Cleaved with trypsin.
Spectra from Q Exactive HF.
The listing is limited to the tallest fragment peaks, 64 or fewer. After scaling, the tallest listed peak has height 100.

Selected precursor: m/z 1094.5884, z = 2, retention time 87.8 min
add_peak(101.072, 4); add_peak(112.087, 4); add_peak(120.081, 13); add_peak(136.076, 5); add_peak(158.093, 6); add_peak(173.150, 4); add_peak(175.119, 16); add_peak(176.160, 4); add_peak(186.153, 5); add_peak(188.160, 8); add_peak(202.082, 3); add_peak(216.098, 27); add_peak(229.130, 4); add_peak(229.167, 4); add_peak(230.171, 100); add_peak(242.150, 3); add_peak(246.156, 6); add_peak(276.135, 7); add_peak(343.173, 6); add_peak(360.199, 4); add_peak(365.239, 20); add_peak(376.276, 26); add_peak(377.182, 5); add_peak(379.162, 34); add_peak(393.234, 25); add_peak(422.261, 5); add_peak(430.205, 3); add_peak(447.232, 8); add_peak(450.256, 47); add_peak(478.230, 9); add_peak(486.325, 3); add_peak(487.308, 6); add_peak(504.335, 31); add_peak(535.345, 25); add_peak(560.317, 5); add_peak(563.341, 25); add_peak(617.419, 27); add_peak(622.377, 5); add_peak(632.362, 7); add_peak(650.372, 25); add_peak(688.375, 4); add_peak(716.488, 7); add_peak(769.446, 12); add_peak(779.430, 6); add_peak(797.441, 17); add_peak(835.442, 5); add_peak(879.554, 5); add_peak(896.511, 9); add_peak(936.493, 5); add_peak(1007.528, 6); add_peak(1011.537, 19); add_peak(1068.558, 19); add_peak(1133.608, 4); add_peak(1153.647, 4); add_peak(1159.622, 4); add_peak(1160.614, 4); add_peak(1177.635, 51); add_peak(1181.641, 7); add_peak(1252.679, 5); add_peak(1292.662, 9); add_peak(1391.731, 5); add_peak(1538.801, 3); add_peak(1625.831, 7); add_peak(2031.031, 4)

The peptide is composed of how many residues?
Its length is 18 residues.

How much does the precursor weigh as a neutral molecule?
2187.162 Da. Working: subtract the proton mass 1.00728 from the m/z, then multiply by 2.

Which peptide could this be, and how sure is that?
(tmt)-YGISFVDGLATFQISNAR (99%)

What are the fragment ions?
230.171 (intact tag), 1177.635 (y11), 450.256 (b2), 393.234 (b1), 650.372 (b4), 563.341 (b3), 535.345 (a3), 365.239 (a1), 1011.537 (b7), 1068.558 (b8), 797.441 (b5), 175.119 (y1), 120.081 (F immonium), 769.446 (a5), 896.511 (b6), 1292.662 (y12), 447.232 (y4), 276.135 (internal FQ), 632.362 (b4-H2O), 1181.641 (b9), 1625.831 (y15), 343.173 (y3-NH3), 1007.528 (y9), 158.093 (y1-NH3), 246.156 (y2), 779.430 (b5-H2O), 622.377 (a4), 377.182 (internal TFQ), 1391.731 (y13), 835.442 (y7), 936.493 (y8), 1252.679 (b10), 136.076 (Y immonium), 422.261 (a2), 560.317 (y5), 1160.614 (y11-NH3), 229.130 (y2-NH3), 1153.647 (a9), 1159.622 (y11-H2O), 360.199 (y3), 101.072 (Q immonium), 688.375 (y6), 112.087 (R-NH3 immonium), 1538.801 (y14), 202.082 (internal SN), 430.205 (y4-NH3), 242.150 (internal QI)

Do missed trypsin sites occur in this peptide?
No.

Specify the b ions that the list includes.
b1, b2, b3, b4, b5, b6, b7, b8, b9 and b10.

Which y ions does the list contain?
y1, y2, y3, y4, y5, y6, y7, y8, y9, y11, y12, y13, y14 and y15.

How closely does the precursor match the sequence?
The m/z should be 1094.5836 in theory, so the error is +4.4 ppm.